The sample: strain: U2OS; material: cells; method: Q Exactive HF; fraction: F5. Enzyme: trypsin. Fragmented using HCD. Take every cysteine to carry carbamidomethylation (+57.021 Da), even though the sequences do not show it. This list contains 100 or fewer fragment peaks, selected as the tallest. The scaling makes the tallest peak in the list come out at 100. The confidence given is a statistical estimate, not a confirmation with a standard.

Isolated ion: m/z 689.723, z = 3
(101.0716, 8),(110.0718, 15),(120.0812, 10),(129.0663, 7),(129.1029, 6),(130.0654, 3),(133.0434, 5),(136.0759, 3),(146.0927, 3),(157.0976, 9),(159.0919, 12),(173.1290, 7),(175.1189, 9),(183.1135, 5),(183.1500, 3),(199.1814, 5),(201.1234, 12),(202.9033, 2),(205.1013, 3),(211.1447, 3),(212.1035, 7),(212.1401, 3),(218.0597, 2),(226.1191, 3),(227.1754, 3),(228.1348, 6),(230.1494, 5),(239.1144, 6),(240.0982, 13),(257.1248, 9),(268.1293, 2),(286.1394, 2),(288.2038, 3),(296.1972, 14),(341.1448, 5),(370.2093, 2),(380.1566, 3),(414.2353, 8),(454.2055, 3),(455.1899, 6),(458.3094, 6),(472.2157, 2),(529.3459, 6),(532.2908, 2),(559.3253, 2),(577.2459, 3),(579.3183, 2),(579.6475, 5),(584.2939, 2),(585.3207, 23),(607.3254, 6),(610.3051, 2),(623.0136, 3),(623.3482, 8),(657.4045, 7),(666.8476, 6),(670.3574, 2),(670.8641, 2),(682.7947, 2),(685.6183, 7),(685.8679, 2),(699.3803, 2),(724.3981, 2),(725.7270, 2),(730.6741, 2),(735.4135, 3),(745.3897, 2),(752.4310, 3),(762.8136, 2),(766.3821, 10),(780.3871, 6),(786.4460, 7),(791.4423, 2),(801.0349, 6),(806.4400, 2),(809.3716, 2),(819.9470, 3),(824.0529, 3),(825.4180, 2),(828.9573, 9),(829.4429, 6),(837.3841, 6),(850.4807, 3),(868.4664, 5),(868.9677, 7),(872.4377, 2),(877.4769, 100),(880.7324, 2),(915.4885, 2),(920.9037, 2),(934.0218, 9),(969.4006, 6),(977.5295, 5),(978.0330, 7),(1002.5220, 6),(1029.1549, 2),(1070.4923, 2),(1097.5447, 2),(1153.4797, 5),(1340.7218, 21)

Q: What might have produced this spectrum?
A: LSLPSTKPQLSEEQAAVLR
Reliability: confident
Not ruled out: nothing close

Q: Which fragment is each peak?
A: {"y16^2+": 877.4769, "y16^3+": 585.3207, "y12": 1340.7218, "b3-H2O": 296.1972, "b2": 201.1234, "y15^2+": 828.9573, "y17^2+": 934.0218, "y1": 175.1189, "imm. Q": 101.0716, "PSTK internal": 414.2353, "a2": 173.1290, "y18^2+ 13C": 978.0330, "y16-NH3^2+": 868.9677, "y7": 786.4460, "y6": 657.4045, "y9": 1002.5220, "y5": 529.3459, "y4": 458.3094, "y18^2+": 977.5295, "b2-H2O": 183.1135, "y16-H2O^2+": 868.4664, "TK internal": 230.1494, "LP-CO internal": 183.1500, "PQ internal": 226.1191, "y2": 288.2038, "y17^3+": 623.0136, "LP internal": 211.1447, "TK-H2O internal": 212.1401, "y15-H2O^2+": 819.9470, "y8": 915.4885, "PST-H2O internal": 268.1293, "QAAV internal": 370.2093, "y12^2+": 670.8641, "PST internal": 286.1394}